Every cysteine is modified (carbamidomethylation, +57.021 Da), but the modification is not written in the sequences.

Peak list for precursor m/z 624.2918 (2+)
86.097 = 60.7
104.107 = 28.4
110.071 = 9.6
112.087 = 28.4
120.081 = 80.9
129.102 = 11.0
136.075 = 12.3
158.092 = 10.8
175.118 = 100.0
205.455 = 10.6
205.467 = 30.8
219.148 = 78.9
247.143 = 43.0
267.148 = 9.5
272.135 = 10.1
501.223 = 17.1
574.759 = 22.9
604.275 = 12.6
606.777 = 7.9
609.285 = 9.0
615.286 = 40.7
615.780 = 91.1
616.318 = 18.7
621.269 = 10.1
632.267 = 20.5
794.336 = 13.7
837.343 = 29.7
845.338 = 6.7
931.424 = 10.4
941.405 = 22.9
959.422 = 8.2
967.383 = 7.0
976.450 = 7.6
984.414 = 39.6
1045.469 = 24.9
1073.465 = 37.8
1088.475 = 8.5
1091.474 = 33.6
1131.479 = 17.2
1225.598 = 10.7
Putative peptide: VFFSEGAQANR + a sodium ion in place of a proton (+21.982 Da) (site open) (0.90)
Labelled peaks: 112.087 [immonium R-NH3]; 120.081 [immonium F]; 158.092 [y1-NH3]; 175.118 [y1]; 219.148 [a2]; 247.143 [b2]; 272.135 [y2-NH3]; 501.223 [y9++]; 574.759 [y10++]; 604.275 [a5]; 615.286 [precursor-H2O++]; 615.780 [precursor-NH3++]; 616.318 [y6]; 632.267 [b5]; 837.343 [y8-NH3]; 931.424 [a9]; 941.405 [b9-H2O]; 959.422 [b9]; 984.414 [y9-NH3]; 1045.469 [a10]; 1073.465 [b10]; 1131.479 [y10-NH3]

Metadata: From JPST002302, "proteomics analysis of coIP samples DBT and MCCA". Sample species: Mus musculus. Experimental condition: treatment: anti-MCCA antibody pull-down. The proteins were cleaved with trypsin. Precursors were fragmented using HCD; instrument: Q Exactive.